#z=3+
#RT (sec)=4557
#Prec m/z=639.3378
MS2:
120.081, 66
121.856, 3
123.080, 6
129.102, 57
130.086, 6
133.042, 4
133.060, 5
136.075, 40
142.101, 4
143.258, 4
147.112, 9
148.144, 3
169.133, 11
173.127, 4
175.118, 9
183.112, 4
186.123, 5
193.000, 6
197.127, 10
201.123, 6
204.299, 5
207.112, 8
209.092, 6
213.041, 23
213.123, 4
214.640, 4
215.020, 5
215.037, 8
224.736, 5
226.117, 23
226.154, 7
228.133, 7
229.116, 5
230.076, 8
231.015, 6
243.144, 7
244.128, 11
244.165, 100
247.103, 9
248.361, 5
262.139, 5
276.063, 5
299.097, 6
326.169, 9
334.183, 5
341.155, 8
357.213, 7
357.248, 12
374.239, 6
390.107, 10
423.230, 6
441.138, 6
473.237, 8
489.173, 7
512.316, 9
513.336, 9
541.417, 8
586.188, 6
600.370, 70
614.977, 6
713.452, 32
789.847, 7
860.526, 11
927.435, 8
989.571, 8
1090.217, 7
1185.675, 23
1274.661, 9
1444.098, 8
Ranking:
1. GGDC[+57.0215]VNKPVEFLSGVLPK	near certain, 99%
Elemental formula: C85H138N22O26S; Theoretical neutral mass: 1914.9873 Da; Intensity explained: 67%; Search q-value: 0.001
What each peak is: 147.112 is y1; 244.165 is y2; 357.248 is y3; 513.336 is y5; 600.370 is y6; 713.452 is y7; 860.526 is y8; 989.571 is y9; 1185.675 is y11; 230.076 is b3; 390.107 is b4; 489.173 is b5; 927.435 is b9; 129.102 is y1-18; 130.086 is y1-17; 226.154 is y2-18; 586.188 is b6-17; 169.133 is internal PV-28; 173.127 is internal LS-28; 183.112 is internal LS-18; 197.127 is internal PV; 201.123 is internal LS; 226.117 is internal SGV-18; 229.116 is internal VE; 243.144 is internal NK; 244.128 is internal SGV; 276.063 is internal DC[+57.0215]; 326.169 is internal PVE; 357.213 is internal LSGV; 473.237 is internal PVEF; 120.081 is imm. F; 133.042 is imm. C(cam)

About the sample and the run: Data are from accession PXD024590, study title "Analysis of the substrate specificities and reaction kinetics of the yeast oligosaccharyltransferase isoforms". The origin of the sample is Saccharomyces cerevisiae. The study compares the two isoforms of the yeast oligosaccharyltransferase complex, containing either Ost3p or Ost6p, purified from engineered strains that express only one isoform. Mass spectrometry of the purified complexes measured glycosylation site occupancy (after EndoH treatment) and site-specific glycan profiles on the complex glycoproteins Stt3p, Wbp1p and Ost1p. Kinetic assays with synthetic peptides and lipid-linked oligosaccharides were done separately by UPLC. Recorded for this sample: strain: BY4742 derivative; material: purified oligosaccharyltransferase complex; genotype: OST3 complex only (ost6 deletion, OST3 overexpression, OST4-1D4 tag); extract: tryptic peptides, EndoH deglycosylated. The proteins had been digested by trypsin. Mass spectrometer Q Exactive, fragmentation HCD.